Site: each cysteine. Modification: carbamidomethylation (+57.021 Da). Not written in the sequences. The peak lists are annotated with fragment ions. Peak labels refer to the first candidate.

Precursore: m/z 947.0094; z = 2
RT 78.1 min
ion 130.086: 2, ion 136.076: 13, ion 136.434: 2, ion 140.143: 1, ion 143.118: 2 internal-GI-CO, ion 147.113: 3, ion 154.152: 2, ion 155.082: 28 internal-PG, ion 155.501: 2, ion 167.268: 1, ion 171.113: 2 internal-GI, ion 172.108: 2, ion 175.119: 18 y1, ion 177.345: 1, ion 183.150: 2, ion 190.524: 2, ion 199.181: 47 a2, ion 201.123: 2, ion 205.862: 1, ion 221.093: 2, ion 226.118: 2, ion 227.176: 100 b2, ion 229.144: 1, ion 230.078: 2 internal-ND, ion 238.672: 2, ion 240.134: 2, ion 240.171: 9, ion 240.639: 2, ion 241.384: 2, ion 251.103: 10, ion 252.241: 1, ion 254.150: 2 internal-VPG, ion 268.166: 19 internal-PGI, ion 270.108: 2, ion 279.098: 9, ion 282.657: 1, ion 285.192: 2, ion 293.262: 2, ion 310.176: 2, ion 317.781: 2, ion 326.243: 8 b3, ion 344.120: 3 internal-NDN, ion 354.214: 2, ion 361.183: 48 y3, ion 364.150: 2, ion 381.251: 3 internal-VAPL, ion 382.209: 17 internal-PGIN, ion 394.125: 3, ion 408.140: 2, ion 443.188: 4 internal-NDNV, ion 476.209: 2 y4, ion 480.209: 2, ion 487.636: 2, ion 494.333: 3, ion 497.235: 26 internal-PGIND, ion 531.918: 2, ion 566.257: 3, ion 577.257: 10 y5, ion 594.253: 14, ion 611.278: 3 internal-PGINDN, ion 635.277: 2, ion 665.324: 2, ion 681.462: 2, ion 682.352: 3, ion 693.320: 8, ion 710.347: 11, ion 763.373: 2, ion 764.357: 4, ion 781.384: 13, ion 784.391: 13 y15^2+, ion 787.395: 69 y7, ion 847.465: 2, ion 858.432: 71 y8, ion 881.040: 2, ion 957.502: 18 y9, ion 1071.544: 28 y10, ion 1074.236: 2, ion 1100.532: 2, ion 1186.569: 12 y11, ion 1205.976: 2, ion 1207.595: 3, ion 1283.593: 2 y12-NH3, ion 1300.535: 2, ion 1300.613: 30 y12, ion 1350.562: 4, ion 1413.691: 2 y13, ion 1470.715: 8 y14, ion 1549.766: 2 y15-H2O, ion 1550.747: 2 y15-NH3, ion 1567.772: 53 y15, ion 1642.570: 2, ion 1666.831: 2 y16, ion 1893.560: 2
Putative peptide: ILVPGINDNVAPLTDGER
Est. probability: 99%
Chemical formula: C82H137N23O28
Theoretical neutral mass: 1892.0003 Da
Precursor error: +2.1 ppm
Share of listed intensity explained: 78%
Backbone bonds with an ion: 14 of 17
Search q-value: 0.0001
Neutral mass: 1892.004 Da
Order not fixed by the main ion series: P12-L13, G16-E17

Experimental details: Enzyme: trypsin. Acquisition was done on Q Exactive.